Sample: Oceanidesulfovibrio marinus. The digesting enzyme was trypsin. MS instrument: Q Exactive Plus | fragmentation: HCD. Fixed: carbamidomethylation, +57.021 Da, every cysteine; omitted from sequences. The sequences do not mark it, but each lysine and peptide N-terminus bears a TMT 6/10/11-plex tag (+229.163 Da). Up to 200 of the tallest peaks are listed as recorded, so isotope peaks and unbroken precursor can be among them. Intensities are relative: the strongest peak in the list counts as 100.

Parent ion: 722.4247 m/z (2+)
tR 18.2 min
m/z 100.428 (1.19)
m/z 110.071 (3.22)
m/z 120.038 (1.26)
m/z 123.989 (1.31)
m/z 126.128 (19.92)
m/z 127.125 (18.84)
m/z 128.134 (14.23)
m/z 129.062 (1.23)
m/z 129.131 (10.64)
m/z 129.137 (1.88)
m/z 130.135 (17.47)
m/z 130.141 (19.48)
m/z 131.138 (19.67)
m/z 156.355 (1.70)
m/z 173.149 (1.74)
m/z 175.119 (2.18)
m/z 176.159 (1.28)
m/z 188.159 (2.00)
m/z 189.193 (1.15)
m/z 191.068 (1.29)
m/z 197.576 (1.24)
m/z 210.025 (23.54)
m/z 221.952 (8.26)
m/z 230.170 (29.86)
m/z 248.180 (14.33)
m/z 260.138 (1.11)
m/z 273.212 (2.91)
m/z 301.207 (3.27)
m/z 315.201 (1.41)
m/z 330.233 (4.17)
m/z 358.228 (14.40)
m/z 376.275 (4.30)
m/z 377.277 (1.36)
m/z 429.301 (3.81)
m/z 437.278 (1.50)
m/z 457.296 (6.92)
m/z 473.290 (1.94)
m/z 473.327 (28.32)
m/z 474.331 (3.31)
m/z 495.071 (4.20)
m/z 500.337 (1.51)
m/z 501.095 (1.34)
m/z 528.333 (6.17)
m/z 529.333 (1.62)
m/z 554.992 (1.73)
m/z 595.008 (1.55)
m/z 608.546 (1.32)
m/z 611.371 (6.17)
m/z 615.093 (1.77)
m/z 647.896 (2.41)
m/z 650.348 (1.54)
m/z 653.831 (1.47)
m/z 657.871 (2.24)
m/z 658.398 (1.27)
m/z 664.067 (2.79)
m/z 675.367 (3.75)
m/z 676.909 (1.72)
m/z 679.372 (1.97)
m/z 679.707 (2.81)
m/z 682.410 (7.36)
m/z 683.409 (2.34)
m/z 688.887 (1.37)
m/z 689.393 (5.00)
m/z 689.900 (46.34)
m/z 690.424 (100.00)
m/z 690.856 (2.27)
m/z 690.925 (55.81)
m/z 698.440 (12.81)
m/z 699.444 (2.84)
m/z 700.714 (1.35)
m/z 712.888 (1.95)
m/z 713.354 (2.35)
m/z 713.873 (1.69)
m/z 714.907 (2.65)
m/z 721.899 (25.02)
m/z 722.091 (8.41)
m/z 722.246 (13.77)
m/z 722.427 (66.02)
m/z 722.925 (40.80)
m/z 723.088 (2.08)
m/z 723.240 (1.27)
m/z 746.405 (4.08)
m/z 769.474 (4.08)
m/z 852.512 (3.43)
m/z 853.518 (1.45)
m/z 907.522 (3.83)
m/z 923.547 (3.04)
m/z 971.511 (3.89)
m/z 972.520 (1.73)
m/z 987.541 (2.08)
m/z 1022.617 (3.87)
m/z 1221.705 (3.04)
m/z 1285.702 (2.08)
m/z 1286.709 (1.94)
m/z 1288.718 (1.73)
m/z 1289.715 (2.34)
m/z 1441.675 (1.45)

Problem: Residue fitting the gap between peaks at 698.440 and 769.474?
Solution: With a residue mass of 71.037, alanine (A) matches the gap of 71.034.

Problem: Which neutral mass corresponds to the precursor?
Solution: 1442.835 Da = 2 × (m/z − 1.00728).

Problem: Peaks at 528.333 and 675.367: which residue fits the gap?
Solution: Observed 147.034, residue mass 147.035, matched to methionine (M) with oxidation.

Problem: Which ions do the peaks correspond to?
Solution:
376.275 y1
473.327 y2
698.440 y4
769.474 y5
987.541 y7
358.228 b1
457.296 b2
528.333 b3
675.367 b4
746.405 b5
971.511 b7
852.512 y6-CH4SO
923.547 y7-CH4SO
1022.617 y8-CH4SO
611.371 b4-CH4SO
682.410 b5-CH4SO
907.522 b7-CH4SO
330.233 a1
429.301 a2
500.337 a3
690.424 precursor-CH4SO^2
230.170 cleaved tag
126.128 reporter
127.125 reporter
128.134 reporter
129.131 reporter
129.137 reporter
130.135 reporter
130.141 reporter
131.138 reporter
377.277 y1 iso1
474.331 y2 iso1
529.333 b3 iso1
683.409 b5-CH4SO iso1
690.925 precursor-CH4SO^2 iso1
699.444 y4 iso1
853.518 y6-CH4SO iso1
972.520 b7 iso1

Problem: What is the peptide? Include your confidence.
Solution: QVAM(+15.99)APQPK (confident, 99%)

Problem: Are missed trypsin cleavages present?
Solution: No, none.

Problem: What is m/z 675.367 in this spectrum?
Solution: The ion observed at m/z 675.367 is b4. It represents the first 4 residues (QVAM), charge 1+.

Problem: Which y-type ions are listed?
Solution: y1, y2, y4, y5 and y7.

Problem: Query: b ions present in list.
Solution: b1, b2, b3, b4, b5 and b7.